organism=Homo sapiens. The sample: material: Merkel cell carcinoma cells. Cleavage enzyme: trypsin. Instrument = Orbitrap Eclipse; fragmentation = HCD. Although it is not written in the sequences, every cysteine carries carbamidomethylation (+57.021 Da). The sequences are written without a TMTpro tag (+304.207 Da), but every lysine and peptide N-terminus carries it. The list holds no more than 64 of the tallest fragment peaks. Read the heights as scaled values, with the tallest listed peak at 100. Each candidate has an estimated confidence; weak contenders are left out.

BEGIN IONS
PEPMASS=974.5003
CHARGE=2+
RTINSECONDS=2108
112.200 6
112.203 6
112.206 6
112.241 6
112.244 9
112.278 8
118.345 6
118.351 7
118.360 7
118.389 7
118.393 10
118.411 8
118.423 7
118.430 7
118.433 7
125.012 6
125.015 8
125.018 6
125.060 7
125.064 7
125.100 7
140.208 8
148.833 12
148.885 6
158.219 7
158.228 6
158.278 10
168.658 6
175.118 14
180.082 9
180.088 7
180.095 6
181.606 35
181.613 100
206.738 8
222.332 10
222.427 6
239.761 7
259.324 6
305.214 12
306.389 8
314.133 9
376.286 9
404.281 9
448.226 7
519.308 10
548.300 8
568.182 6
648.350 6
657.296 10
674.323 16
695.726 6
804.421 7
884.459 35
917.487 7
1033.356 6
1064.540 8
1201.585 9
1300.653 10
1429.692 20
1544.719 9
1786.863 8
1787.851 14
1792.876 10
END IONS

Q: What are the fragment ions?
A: y(1) +R = 175.12 | y(3) +SW = 448.23 | y(5) +PE = 674.32 | y(7) +PI = 884.46 | y(10) +STE = 1201.59 | y(11) +V = 1300.65 | y(12) +E = 1429.69 | y(13) +D = 1544.72 | b(1) +V = 404.28 | b(2) +D = 519.31 | b(3) +E = 648.35 | b(7) = 1064.54 | y(5)-17 = 657.30 | b(6)-18 = 917.49 | a(1) = 376.29 | int(PES) = 314.13 | whole tag = 305.21

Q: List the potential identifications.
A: VDEVSTEPIPESWR
Estimated confidence: 0.99

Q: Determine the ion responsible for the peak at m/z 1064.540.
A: The peak at m/z 1064.540 comes from b(7), that is, the first 7 residues (VDEVSTE), charge 1+.

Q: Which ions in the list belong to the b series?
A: b1, b2, b3 and b7.

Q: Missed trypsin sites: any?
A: None were missed.

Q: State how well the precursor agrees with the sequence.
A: That is an error of -2.5 ppm, since the calculated m/z is 974.5028.